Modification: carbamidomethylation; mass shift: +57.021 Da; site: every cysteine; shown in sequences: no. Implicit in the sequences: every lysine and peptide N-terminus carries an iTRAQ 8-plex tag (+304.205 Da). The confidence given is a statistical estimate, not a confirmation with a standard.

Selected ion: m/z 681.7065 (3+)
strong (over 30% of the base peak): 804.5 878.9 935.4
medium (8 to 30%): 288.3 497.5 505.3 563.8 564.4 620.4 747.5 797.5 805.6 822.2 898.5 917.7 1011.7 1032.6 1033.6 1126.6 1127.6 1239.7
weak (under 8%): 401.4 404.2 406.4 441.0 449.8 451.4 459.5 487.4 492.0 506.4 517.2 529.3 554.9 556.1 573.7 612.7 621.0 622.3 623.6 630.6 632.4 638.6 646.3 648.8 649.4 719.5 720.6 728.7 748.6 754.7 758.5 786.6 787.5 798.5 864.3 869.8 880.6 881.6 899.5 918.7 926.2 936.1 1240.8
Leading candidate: TVYETLDIGW(+31.99)QLLR (prob. 90%)
Mods: dioxidation on W10 | Formula: C86[13C]7H147N22[15N]O28 | Precursor error: -0.7 ppm | Intensity explained: 78% | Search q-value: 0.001 | Source protein: V-type proton ATPase subunit B, brain isoform (Atp6v1b2, P62815) | Location: 472-485 | Observed mass: 2042.098 Da
Peak annotations: y2+ at 288.3 | y3+ at 401.4 | b1+ at 406.4 | y7++ at 459.5 | b2-H2O+ at 487.4 | b2+ at 505.3 | b2+ isotope at 506.4 | y4+ at 529.3 | b7++ at 563.8 | b8++ at 620.4 | y5+ at 747.5 | y5+ isotope at 748.6 | y6-H2O+ at 786.6 | b4+ at 797.5 | b4+ isotope at 798.5 | y6+ at 804.5 | y6+ isotope at 805.6 | b11++ at 822.2 | b12++ at 878.9 | b5-H2O+ at 880.6 | b5-H2O+ isotope at 881.6 | b5+ at 898.5 | b5+ isotope at 899.5 | y7+ at 917.7 | y7+ isotope at 918.7 | b13++ at 935.4 | b6+ at 1011.7 | y8+ at 1032.6 | y8+ isotope at 1033.6 | b7+ at 1126.6 | b7+ isotope at 1127.6 | b8+ at 1239.7 | b8+ isotope at 1240.8

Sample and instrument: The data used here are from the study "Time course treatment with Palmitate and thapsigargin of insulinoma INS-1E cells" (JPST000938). The sample was prepared from Rattus rattus. Recorded for this sample: material: INS-1E insulinoma cells; strain: INS-1E. Digestion of the proteins employed trypsin. Fragmentation was carried out by CID, with LTQ Orbitrap Velos as the instrument. The fragment scans are low resolution (about ±0.5 m/z).